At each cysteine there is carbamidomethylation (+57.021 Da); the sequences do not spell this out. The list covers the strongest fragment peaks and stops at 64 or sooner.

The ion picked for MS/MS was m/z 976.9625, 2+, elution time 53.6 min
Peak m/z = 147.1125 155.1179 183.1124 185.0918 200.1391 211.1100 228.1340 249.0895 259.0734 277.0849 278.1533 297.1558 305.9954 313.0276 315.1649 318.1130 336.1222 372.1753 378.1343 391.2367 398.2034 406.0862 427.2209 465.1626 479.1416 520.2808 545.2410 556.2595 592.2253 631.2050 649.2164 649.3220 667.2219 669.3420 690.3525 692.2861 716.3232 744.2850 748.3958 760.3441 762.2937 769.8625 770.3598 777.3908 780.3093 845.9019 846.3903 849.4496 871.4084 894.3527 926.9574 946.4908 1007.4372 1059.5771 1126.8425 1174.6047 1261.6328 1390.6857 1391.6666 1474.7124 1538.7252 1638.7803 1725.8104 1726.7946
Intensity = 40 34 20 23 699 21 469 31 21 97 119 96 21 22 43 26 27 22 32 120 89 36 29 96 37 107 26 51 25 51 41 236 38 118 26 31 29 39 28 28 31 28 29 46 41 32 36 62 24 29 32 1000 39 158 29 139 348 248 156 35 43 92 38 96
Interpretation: NISTM(+15.99)ESDLPTVEELMK
Estimated probability: 0.99
Modifications: oxidation on M5; Monoisotopic mass: 1951.9118 Da; Mass error: -0.7 ppm; Explained intensity: 83%; Protein match: Centrosomal protein of 162 kDa (CEP162, Q5TB80); Residues: 336-352; Organism: Homo sapiens; Neutral mass: 1951.910 Da; Stretches of unproven order: N1-I2, T4-M5
Annotation:
147.1125: y1+
278.1533: y2+
391.2367: y3+
520.2808: y4+
649.3220: y5+
748.3958: y6+
849.4496: y7+
946.4908: y8+
1059.5771: y9+
1174.6047: y10+
1261.6328: y11+
1390.6857: y12+
1638.7803: y14+
1725.8104: y15+
228.1340: b2+
315.1649: b3+
692.2861: b6+
894.3527: b8+
1007.4372: b9+
760.3441: y13-H2O++
211.1100: b2-NH3+
297.1558: b3-H2O+
398.2034: b4-H2O+
545.2410: b5-H2O+
762.2937: b7-NH3+
200.1391: a2+
249.0895: internal-TM(+15.99)
259.0734: internal-M(+15.99)E-H2O
277.0849: internal-M(+15.99)E
318.1130: internal-STM(+15.99)-H2O
336.1222: internal-STM(+15.99)
372.1753: internal-EEL
378.1343: internal-TM(+15.99)E
427.2209: internal-DLPT
465.1626: internal-STM(+15.99)E
479.1416: internal-M(+15.99)ESD
556.2595: internal-PTVEE
669.3420: internal-PTVEEL

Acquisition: Species sampled: Homo sapiens. The digesting enzyme was trypsin. The fragments were produced by HCD.